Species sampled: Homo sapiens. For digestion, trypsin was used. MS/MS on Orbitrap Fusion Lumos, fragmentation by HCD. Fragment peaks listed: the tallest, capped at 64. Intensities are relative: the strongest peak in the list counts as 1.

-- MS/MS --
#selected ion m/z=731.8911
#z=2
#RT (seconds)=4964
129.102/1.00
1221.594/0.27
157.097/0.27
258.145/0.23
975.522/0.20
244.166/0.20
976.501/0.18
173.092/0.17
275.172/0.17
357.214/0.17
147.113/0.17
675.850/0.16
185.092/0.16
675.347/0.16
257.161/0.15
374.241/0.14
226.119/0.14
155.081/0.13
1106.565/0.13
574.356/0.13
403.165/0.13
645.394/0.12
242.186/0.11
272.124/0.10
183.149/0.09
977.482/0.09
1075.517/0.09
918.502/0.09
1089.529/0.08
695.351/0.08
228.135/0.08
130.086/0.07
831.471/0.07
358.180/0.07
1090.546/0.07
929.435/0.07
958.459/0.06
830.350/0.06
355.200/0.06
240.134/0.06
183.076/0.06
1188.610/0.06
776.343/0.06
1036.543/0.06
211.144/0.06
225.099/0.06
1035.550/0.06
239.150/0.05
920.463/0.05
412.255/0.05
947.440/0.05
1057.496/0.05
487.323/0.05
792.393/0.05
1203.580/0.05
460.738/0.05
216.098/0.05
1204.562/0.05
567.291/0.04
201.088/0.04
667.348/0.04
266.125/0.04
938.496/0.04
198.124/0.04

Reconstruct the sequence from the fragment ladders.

Precursor m/z = 731.8911, charge = 2+, neutral mass = 1461.768 Da.

The y ladder begins at 19.018 (water plus a proton) and is read from the C-terminus:
y1 147.113: +128.095 = K
y2 275.172: +128.059 = Q
y3 374.241: +99.069 = V
y4 487.323: +113.082 = L/I
y5 574.356: +87.033 = S
y6 645.394: +71.038 = A
y7 831.471: +186.077 = W
y8 918.502: +87.031 = S
y9 975.522: +57.020 = G
y10 1106.565: +131.043 = M
y11 1221.594: +115.029 = perhaps D
Last y ion to MH+: 241.18 = possibly K + L/I

Stepping through the b ions from the N-terminus, beginning from a proton (1.007):
b2 242.186: +241.179 = possibly K + L/I
b3 357.214: +115.028 = perhaps D
b? 1188.610: +831.396 = a stretch that the mass alone does not identify
From the last b ion to the whole peptide (MH+ - H2O): 256.15 = possibly K + Q

So far the sequence reads [241.179][115.028]MGSWASLVQK, with masses in place of the unread parts. L = Leu or Ile.

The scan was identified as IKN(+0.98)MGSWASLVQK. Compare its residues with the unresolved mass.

241.179 = IK (calculated 241.179)
115.028 = N(+0.98) (calculated 115.027)
Total: 1461.765 Da calculated, 1461.768 Da from the precursor.

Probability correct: 0.99
Assignments:
y1-H2O: 129.102
y11: 1221.594
y2-NH3: 258.145
y9: 975.522
y2: 275.172
b3: 357.214
y1: 147.113
y12^2 13C: 675.850
y12^2: 675.347
y2-H2O: 257.161
y3: 374.241
y10: 1106.565
y5: 574.356
y6: 645.394
b2: 242.186
y8: 918.502
y1-NH3: 130.086
y7: 831.471
b11: 1188.610
y4: 487.323
y11-H2O: 1203.580
y11-NH3: 1204.562